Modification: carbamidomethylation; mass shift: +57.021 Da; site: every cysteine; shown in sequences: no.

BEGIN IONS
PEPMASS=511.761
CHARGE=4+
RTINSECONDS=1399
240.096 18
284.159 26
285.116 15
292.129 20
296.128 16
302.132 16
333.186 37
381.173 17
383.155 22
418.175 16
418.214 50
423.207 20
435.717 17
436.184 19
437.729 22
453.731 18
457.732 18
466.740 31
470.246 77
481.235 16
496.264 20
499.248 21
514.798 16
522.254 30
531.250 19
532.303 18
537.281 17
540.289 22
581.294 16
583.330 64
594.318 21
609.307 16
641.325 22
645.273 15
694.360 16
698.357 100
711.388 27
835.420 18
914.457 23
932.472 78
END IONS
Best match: TNSPVISQGVEPHGTHVER
Reliability: 99%
PTMs: none | Formula: C86H138N28O30 | Theoretical neutral mass: 2043.0134 Da | Intensity explained: 53% | Cleavages seen: 9 of 18 | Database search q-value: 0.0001 | Observed mass: 2043.015 Da | Residues the ladder does not order: T1-S3, P4-V5, I6-Q8, G9-V10, H16-R19
Identified fragments:
| m/z | ion |
|---|---|
| 284.159 | int(SPV) |
| 285.116 | b3-H2O+ |
| 383.155 | b4-NH3+ |
| 418.214 | y7++ |
| 457.732 | y8-H2O++ |
| 466.740 | y8++ |
| 481.235 | b5-H2O+ |
| 499.248 | b5+ |
| 522.254 | y9-H2O++ |
| 531.250 | y9++ |
| 540.289 | y4+ |
| 581.294 | y16+++ |
| 594.318 | b6-H2O+ |
| 609.307 | y11++ |
| 641.325 | y5+ |
| 698.357 | y6+ |
| 835.420 | y7+ |
| 914.457 | y8-H2O+ |
| 932.472 | y8+ |

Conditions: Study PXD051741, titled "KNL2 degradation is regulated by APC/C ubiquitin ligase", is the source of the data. Sample from Arabidopsis thaliana. The sample: extract: IgG bead affinity purification, in-gel tryptic digest. Digest: trypsin. Instrument = maXis.